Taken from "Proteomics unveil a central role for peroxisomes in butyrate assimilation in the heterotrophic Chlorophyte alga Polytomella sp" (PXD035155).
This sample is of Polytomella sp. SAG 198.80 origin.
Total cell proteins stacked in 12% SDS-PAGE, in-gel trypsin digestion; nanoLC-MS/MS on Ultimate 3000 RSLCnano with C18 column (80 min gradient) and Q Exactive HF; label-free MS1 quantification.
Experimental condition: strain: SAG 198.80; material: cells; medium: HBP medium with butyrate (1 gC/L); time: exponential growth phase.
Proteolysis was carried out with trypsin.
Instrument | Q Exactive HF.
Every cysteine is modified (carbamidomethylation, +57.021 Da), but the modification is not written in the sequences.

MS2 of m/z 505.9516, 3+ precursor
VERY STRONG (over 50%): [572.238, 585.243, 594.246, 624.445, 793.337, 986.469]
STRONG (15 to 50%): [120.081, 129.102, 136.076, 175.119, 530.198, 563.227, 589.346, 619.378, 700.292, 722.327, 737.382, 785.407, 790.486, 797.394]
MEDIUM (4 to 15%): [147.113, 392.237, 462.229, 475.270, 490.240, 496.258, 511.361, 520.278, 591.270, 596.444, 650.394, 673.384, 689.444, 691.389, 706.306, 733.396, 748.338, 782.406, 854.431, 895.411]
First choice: KLVVALVSDESNNK 99%
Mods: none | Formula: C65H114N18O23 | Cleavages seen: 7 of 13 | Observed mass: 1514.833 Da | Residues the ladder does not order: K1-A5, S11-N13
Peak annotations:
ion	m/z
y1-H2O	129.102
y1	147.113
y4	462.229
b5	511.361
y5	591.270
b6	624.445
y6	706.306
y7	793.337